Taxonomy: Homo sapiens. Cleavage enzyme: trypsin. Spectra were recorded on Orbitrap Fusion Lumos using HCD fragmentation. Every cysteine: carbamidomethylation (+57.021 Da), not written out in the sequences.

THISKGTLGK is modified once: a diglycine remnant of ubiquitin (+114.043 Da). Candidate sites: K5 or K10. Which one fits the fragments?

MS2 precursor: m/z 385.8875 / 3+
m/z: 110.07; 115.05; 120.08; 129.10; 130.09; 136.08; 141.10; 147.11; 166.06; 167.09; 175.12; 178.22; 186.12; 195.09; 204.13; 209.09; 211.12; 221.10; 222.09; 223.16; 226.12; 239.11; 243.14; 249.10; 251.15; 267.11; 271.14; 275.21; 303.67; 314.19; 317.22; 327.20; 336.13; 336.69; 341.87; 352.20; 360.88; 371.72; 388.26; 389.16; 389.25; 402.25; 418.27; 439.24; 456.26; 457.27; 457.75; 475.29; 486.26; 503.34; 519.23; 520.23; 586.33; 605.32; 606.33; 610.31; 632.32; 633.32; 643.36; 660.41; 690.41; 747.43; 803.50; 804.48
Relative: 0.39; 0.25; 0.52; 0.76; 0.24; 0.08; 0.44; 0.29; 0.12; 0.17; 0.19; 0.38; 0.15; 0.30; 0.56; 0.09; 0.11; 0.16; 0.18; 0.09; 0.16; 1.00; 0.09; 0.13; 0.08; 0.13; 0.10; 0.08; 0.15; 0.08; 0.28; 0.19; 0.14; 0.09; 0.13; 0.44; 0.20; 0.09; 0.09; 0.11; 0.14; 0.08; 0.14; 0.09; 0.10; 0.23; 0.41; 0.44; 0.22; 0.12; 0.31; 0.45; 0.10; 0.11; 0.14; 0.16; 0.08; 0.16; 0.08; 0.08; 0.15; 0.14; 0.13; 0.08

The site turns out to be K5: THISK[+114.0429]GTLGK. The modification must be on K5, not on K10, to fit y_1 at 147.11, y_2 at 204.13 and y_5 at 475.29.

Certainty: 99%
Fragment annotation: 110.07 -> imm(H), 129.10 -> y_1-H2O, 130.09 -> y_1-NH3, 147.11 -> y_1, 186.12 -> y_2-H2O, 204.13 -> y_2, 211.12 -> a_2, 221.10 -> b_2-H2O, 239.11 -> b_2, 317.22 -> y_3, 352.20 -> b_3, 418.27 -> y_4, 439.24 -> b_4, 457.27 -> y_5-H2O, 475.29 -> y_5